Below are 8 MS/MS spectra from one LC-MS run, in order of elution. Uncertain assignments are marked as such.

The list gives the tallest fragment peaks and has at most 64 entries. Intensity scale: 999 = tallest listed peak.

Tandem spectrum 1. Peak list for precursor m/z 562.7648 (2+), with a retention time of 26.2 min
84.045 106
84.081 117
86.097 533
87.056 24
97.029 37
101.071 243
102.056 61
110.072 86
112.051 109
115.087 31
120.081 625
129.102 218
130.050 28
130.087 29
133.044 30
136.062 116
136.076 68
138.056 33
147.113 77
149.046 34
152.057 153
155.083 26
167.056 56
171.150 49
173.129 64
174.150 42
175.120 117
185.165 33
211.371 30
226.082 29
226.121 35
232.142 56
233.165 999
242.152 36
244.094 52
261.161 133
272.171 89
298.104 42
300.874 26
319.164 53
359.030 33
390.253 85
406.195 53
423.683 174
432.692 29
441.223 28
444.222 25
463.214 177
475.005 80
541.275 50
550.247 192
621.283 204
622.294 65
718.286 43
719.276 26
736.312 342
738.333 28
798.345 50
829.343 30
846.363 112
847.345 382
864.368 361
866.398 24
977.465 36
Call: FIQN[Deamidated]ASGSGDK - 0.99
Molecular formula: C47H73N13O19
Fragment assignments:
84.045 imm. Q-NH3
84.081 imm. K-NH3
86.097 imm. L/I
101.071 imm. Q
120.081 imm. F
129.102 y1-H2O
130.087 y1-NH3
147.113 y1
233.165 a2
242.152 int(IQ)
244.094 int(QN[Deamidated])
261.161 b2
319.164 y3
406.195 y4
423.683 y9-H2O 2+
432.692 y9 2+
463.214 y5
550.247 y6
621.283 y7
719.276 y8-NH3
736.312 y8
846.363 b9-NH3
847.345 y9-NH3
864.368 y9
977.465 y10

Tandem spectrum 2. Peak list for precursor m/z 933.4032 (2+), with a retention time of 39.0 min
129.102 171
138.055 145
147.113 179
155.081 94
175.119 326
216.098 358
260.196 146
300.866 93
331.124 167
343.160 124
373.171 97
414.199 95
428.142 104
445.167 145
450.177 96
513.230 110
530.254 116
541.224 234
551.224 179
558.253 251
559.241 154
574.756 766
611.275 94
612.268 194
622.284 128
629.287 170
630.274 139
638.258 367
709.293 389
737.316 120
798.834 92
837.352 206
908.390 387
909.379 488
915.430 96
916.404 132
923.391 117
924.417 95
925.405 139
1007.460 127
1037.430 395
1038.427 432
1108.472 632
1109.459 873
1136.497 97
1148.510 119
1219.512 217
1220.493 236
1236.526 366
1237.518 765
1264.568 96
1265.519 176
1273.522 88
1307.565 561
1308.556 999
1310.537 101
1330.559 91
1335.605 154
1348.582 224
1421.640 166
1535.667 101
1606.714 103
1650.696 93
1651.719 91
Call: SQDNLAQ[+0.9840]AEAQASTC[+58.0055]NR - 0.75 / something else - 0.25
Fragment assignments:
175.119 y1
216.098 b2
331.124 b3
343.160 int(DNL)
414.199 int(DNLA)
428.142 b4-NH3
445.167 b4
450.177 y3
530.254 a5
541.224 b5-NH3
551.224 y4
558.253 b5
611.275 b6-H2O
612.268 b6-NH3
629.287 b6
638.258 y5
709.293 y6
837.352 y7
908.390 y8
1037.430 y9
1038.427 y9 13C
1108.472 y10
1219.512 y11-H2O
1220.493 y11-NH3
1237.518 y11
1308.556 y12
1421.640 y13
1535.667 y14
1650.696 y15

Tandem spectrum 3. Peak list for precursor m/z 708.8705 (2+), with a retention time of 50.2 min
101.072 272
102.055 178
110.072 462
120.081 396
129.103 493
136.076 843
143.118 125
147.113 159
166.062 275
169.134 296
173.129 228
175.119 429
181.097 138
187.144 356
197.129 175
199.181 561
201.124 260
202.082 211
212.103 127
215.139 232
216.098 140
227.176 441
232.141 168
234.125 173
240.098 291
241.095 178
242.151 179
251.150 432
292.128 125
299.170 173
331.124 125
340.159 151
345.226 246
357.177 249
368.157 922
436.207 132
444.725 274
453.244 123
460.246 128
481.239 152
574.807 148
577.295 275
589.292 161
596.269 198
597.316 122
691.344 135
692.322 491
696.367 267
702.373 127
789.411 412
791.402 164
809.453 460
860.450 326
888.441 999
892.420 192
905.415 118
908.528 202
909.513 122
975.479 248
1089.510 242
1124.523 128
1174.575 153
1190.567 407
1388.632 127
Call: LLTNN[Deamidated]ASLEDGLR - 0.90 / LLTN[Deamidated]NASLEDGLR - 0.05
Same sequence; the site is what is uncertain.
Molecular formula: C59H101N17O23
Fragment assignments for the first candidate:
102.055 imm. E
175.119 y1
199.181 a2
227.176 b2
331.124 int(TNN[Deamidated])
345.226 y3
460.246 y4
589.292 y5
702.373 y6
789.411 y7
860.450 y8
975.479 y9
1089.510 y10
1190.567 y11

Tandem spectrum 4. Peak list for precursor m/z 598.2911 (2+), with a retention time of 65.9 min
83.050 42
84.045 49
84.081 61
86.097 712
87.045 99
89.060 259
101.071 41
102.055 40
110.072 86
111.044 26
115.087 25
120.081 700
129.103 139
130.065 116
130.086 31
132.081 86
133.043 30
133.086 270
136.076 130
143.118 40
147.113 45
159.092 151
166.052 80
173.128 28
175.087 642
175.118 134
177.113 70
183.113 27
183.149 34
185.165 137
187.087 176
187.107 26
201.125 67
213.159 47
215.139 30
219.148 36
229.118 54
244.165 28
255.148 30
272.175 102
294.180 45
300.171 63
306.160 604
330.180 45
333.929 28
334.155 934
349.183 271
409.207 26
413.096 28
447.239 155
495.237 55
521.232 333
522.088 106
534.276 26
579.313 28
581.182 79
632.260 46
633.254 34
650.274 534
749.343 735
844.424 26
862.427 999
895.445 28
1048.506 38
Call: FWLVEGN[Deamidated]SSR - 0.98
Molecular formula: C54H78N14O17
Fragment assignments:
84.045 imm. E-H2O
86.097 imm. L/I
102.055 imm. E
120.081 imm. F
159.092 imm. W
175.118 y1
185.165 int(LV-CO)
201.125 int(VE-CO)
213.159 int(LV)
229.118 int(VE)
272.175 int(WL-CO)
300.171 int(WL)
306.160 a2
334.155 b2
349.183 y3
447.239 b3
521.232 y5
632.260 y6-H2O
650.274 y6
749.343 y7
844.424 y8-H2O
862.427 y8
1048.506 y9

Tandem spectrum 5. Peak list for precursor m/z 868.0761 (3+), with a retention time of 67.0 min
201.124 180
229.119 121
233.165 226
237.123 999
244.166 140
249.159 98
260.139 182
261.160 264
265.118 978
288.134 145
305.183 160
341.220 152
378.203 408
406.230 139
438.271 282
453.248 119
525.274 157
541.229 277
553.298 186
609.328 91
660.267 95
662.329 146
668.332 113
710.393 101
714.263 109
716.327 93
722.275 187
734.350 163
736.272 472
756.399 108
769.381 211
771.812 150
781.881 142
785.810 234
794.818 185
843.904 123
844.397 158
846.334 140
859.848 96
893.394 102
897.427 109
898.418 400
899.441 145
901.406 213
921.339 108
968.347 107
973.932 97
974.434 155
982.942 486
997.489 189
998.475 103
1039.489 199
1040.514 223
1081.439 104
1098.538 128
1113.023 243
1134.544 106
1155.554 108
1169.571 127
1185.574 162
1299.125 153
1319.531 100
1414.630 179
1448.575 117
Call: TYIFIYDGSKN[Deamidated]NSTVETN[Deamidated]FTSAK - 0.55 / TYIFIYDGSKNN[Deamidated]STVETN[Deamidated]FTSAK - 0.45
Same sequence; the site is what is uncertain.
Fragment assignments for the first candidate:
201.124 y2-NH3
229.119 int(VE)
233.165 int(IF-CO)
237.123 a2
261.160 int(IF)
265.118 b2
305.183 y3
378.203 b3
406.230 y4
525.274 b4
553.298 y5
668.332 y6
769.381 y7
843.904 y16 2+
844.397 b15-NH3 2+
898.418 y8
901.406 y17 2+
973.932 y18-H2O 2+
974.434 y18-NH3 2+
982.942 y18 2+
997.489 y9
1039.489 y19 2+
1098.538 y10
1113.023 y20 2+
1169.571 y21 2+
1185.574 y11
1414.630 y13

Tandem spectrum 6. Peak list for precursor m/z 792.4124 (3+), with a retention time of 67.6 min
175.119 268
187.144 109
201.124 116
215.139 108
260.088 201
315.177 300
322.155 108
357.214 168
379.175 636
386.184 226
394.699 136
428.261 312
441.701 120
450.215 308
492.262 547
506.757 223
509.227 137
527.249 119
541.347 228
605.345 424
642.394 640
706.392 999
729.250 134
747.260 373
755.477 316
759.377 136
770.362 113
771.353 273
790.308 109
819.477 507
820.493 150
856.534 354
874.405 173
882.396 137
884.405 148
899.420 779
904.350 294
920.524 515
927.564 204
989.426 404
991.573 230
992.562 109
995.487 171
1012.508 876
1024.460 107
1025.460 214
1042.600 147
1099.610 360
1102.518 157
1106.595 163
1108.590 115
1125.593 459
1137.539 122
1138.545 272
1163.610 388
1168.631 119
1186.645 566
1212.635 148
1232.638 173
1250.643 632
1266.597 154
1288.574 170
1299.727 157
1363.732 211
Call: KLDN[Deamidated]GNQQLLSGN[Deamidated]ATLTLIGM[Oxidation]R - 0.85 / KLDNGN[Deamidated]QQLLSGN[Deamidated]ATLTLIGM[Oxidation]R - 0.10
Same sequence; the site is what is uncertain.
Molecular formula: C99H171N29O36S
Fragment assignments for the first candidate:
175.119 y1
187.144 int(TL-CO)
201.124 int(LS)
215.139 int(TL)
260.088 int(SGN[Deamidated])
315.177 y3-CH4SO
322.155 y2
357.214 b3
379.175 y3
386.184 b7 2+
428.261 y4-CH4SO
441.701 b8-NH3 2+
450.215 b8 2+
492.262 y4
506.757 b9 2+
541.347 y5-CH4SO
605.345 y5
642.394 y6-CH4SO
706.392 y6
755.477 y7-CH4SO
770.362 b15-NH3 2+
819.477 y7
882.396 b8-NH3
899.420 b8
920.524 y8
927.564 y9-CH4SO
995.487 b9-NH3
1012.508 b9
1099.610 y11-CH4SO
1106.595 y10
1125.593 b10
1163.610 y11
1186.645 y12-CH4SO
1212.635 b11
1232.638 y12-H2O
1250.643 y12
1299.727 y13-CH4SO
1363.732 y13

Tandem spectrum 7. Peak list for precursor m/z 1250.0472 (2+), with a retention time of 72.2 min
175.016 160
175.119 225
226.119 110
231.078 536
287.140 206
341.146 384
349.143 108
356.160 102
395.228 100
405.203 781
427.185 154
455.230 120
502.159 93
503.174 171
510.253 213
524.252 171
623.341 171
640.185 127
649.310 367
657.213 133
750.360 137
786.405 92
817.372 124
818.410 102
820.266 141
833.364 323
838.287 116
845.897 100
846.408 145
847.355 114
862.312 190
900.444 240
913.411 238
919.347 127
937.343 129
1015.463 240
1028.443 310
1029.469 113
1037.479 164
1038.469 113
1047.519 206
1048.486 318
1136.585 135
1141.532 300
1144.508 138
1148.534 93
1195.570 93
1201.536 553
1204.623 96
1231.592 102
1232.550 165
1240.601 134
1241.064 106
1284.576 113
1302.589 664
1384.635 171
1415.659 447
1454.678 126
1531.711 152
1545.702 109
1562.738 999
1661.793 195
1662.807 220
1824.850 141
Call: N[Deamidated]GTNDGDYVFLTGEDNYLN[Deamidated]FTK - 0.95
Molecular formula: C110H155N25O42
Fragment assignments:
395.228 y3
503.174 b5
510.253 y4
623.341 y5
657.213 b7-H2O
786.405 y6
820.266 b8-H2O
838.287 b8
900.444 y7
919.347 b9-H2O
937.343 b9
1015.463 y8
1144.508 y9
1201.536 y10
1241.064 parent-H2O 2+
1284.576 y11-H2O
1302.589 y11
1415.659 y12
1545.702 y13-NH3
1562.738 y13
1661.793 y14
1662.807 y14 13C
1824.850 y15

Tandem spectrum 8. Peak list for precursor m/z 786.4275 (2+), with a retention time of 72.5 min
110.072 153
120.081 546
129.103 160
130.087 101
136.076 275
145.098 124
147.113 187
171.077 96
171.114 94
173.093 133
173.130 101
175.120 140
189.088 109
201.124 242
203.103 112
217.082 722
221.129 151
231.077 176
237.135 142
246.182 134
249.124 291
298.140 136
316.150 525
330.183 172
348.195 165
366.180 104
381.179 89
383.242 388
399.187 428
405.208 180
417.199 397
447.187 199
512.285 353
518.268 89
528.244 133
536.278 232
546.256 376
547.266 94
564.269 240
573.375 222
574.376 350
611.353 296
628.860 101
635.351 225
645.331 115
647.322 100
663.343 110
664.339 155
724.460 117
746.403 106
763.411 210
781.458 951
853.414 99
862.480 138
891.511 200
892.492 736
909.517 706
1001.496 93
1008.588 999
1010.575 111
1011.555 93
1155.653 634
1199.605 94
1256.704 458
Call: TN[Deamidated]VTFVQGLVEHVK - 0.98
Molecular formula: C71H114N18O22
Fragment assignments:
110.072 imm. H
120.081 imm. F
129.103 y1-H2O
130.087 y1-NH3
147.113 y1
171.114 int(GL)
173.130 int(VT-CO)
189.088 a2
201.124 int(VT)
217.082 b2
221.129 int(TF-CO)
237.135 int(HV)
246.182 y2
249.124 int(TF)
298.140 b3-H2O
316.150 b3
330.183 int(VTF-H2O)
348.195 int(VTF)
366.180 int(VEH)
383.242 y3
399.187 b4-H2O
417.199 b4
512.285 y4
546.256 b5-H2O
564.269 b5
611.353 y5
628.860 y11 2+
645.331 b6-H2O
663.343 b6
781.458 y7
891.511 y8-H2O
892.492 y8-NH3
909.517 y8
1008.588 y9
1155.653 y10
1256.704 y11

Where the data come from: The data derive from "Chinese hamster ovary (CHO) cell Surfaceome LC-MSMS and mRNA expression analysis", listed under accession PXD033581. The specimen is from Cricetulus griseus. The study characterises the cell surface proteome (surfaceome) of Chinese hamster ovary (CHO) production cells by cell surface capture of N-glycoproteins, combined with mRNA expression data, to find growth and survival signaling receptors and ligands. It is a descriptive inventory without experimental groups. Cleavage enzyme: trypsin. The data come from Q Exactive HF-X.